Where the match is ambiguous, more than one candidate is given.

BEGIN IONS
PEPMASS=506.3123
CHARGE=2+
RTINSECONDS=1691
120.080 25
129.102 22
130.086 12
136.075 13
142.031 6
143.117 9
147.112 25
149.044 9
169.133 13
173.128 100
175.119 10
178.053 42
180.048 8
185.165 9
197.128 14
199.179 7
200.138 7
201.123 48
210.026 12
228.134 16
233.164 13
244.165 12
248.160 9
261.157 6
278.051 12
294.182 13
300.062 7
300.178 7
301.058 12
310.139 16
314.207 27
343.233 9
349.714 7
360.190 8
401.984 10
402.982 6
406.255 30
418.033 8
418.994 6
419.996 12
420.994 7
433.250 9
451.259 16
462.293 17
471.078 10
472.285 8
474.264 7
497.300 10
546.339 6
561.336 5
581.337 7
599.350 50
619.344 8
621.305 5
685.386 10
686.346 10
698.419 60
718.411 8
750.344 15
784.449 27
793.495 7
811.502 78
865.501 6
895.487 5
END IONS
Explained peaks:
173.128 → a2
811.502 → y7
698.419 → y6
599.350 → y5
201.123 → b2
406.255 → y7^2
314.207 → b3
147.112 → y1
129.102 → y1-18
462.293 → y4
130.086 → y1-17
248.160 → y2
343.233 → y3-18
349.714 → y6^2
581.337 → y5-18
300.178 → y5^2
793.495 → y7-18
Interpretation: SLLVHTLTK - 0.99
Molecular formula: C46H82N12O13
Theoretical neutral mass: 1010.6124 Da
Cleavages seen: 6 of 8
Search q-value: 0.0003
Order not fixed by the main ion series: S1-L2, T6-L7

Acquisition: Protease for the digest: trypsin. Instrument used: LTQ Orbitrap Elite. Fragmentation used: HCD.